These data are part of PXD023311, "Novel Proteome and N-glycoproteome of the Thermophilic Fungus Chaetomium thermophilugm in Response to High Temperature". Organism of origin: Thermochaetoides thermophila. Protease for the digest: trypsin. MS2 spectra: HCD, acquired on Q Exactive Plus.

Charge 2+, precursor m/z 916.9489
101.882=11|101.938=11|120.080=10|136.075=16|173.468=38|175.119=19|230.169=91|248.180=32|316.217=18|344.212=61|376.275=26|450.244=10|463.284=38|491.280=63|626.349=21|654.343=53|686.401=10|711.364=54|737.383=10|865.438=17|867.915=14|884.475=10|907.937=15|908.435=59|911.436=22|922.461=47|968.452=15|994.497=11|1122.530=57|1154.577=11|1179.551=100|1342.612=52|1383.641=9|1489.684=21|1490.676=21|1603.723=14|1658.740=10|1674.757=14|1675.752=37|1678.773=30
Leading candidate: (tmt)-NFYGPGGPYSNFAGR - confident
Modifications: a TMT 6/10/11-plex tag on the N-terminus | Formula: C82[13C]4H118N21[15N]O23 | Precursor mass error: -0.7 ppm | Matched intensity: 75% | Cleavages seen: 8 of 14 | Protein match: Putative heme binding protein (CTHT_0035090, G0S6P2) | Location: 94-108 | Stretches of unproven order: P5-G6, P8-N11, F12-G14
Marked peaks: imm F 120.080, imm Y 136.075, y1+ 175.119, intact tag 230.169, a1+ 316.217, b1+ 344.212, y4+ 450.244, a2+ 463.284, b2+ 491.280, a3+ 626.349, b3+ 654.343, b4+ 711.364, b6+ 865.438, precursor-H2O++ 907.937, precursor-NH3++ 908.435, y8+ 911.436, b7+ 922.461, y9+ 968.452, y11+ 1122.530, y12+ 1179.551, y13+ 1342.612, b11+ 1383.641, y14+ 1489.684, y14+ isotope 1490.676